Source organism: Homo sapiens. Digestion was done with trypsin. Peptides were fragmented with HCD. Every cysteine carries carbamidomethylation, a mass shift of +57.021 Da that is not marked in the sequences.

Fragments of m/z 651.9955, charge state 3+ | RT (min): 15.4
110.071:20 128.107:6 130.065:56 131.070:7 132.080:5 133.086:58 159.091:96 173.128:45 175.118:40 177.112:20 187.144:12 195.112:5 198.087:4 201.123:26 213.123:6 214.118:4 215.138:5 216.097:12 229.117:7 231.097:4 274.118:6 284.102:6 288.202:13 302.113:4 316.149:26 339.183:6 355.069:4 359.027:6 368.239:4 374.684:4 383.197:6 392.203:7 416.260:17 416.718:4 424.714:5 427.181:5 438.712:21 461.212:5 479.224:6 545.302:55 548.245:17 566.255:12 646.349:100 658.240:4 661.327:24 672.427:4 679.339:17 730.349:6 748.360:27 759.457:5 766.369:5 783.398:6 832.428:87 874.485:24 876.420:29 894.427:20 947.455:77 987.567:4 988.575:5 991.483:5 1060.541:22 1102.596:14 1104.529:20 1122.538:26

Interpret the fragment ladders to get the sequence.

Taking the precursor at m/z 651.9955 with its charge of 3+, we get a neutral mass of 1952.965 Da.

The y series is read from the C-terminus and starts from water plus a proton (19.018):
y1 175.118: +156.100 = R
y2 288.202: +113.084 = L/I
y3 416.260: +128.058 = Q
y4 545.302: +129.042 = E
y5 646.349: +101.047 = T
y6 832.428: +186.079 = W
y7 947.455: +115.027 = D
y8 1060.541: +113.086 = L/I
From the end of the y ladder to the whole peptide (MH+): 893.43 = a gap that this step does not resolve

b-ion series, N-terminus onward, starting at 1.007 (a proton):
b? 213.123: +212.116 = a gap that this step does not resolve
b? 479.224: +266.101 = maybe E + H; order not shown
b? 566.255: +87.031 = S
b? 679.339: +113.084 = L/I
b? 766.369: +87.030 = S
b? 894.427: +128.058 = Q
b? 1122.538: +228.111 = maybe D + L/I, or E + V, or M + P; order not shown

So far the sequence reads [212.116 Da][266.101 Da]SLSQLDWTEQLR, with masses in place of the unread parts. L is written for L/I.

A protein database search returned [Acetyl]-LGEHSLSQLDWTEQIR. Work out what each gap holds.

Gap 212.116 -> [Acetyl]-LG (212.116)
Gap 266.101 -> EH (266.102)
The peptide's calculated mass is 1952.959 Da.

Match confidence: high
Peaks accounted for: 110.071 = imm(H), 128.107 = a1, 159.091 = imm(W), 173.128 = internal SL-CO, 175.118 = y1, 195.112 = b2-H2O, 198.087 = internal SQ-H2O, 201.123 = internal SL, 213.123 = b2, 216.097 = internal SQ, 229.117 = internal LD, 231.097 = internal TE, 274.118 = internal DW-CO, 288.202 = y2, 302.113 = internal DW, 374.684 = b7-H2O 2+, 416.260 = y3, 416.718 = y6 2+, 438.712 = b8-H2O 2+, 461.212 = b4-H2O, 479.224 = b4, 545.302 = y4, 548.245 = b5-H2O, 566.255 = b5, 646.349 = y5, 661.327 = b6-H2O, 679.339 = b6, 748.360 = b7-H2O, 766.369 = b7, 832.428 = y6, 876.420 = b8-H2O, 894.427 = b8, 947.455 = y7, 1060.541 = y8, 1104.529 = b10-H2O, 1122.538 = b10